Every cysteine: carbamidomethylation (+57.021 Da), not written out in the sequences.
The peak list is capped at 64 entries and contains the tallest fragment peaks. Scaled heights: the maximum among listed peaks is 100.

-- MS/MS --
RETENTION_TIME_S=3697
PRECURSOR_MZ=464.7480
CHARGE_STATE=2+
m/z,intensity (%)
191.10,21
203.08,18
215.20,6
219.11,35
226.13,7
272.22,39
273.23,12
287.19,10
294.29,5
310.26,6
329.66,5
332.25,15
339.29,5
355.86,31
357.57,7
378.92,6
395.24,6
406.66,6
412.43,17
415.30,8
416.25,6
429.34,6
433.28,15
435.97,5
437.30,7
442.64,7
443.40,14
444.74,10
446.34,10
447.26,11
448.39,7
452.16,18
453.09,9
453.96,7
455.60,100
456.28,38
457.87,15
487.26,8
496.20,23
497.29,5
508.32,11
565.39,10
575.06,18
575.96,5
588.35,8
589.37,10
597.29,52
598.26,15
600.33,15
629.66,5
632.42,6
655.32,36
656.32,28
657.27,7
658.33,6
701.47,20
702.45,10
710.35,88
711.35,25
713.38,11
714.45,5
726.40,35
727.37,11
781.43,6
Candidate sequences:
1) FALTGHVPS, high
PTMs: none; Monoisotopic mass: 927.4814 Da; Share of listed intensity explained: 49%; Cleavages seen: 5 of 8; Neutral mass: 927.481 Da
Labelled peaks: p-H2O++ (455.60) | y(7) (710.35) | y(6) (597.29) | b(2) (219.11) | b(7) (726.40) | y(7)++ (355.86) | y(7) isotope (711.35) | y(5) (496.20) | a(2) (191.10) | y(2) (203.08) | y(6) isotope (598.26) | b(3) (332.25) | b(4) (433.28) | b(7) isotope (727.37) | b(4)-H2O (415.30) | y(8) (781.43) | y(5) isotope (497.29)

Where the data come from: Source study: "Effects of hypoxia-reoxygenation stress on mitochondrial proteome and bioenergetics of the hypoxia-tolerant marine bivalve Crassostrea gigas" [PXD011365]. The sample under study is from Magallana gigas. Sample details: material: gill mitochondria; extract: phosphoprotein-enriched mitochondrial proteins. Protease for the digest: trypsin. The method of fragmentation was CID. Fragment m/z values are accurate only to about 0.5.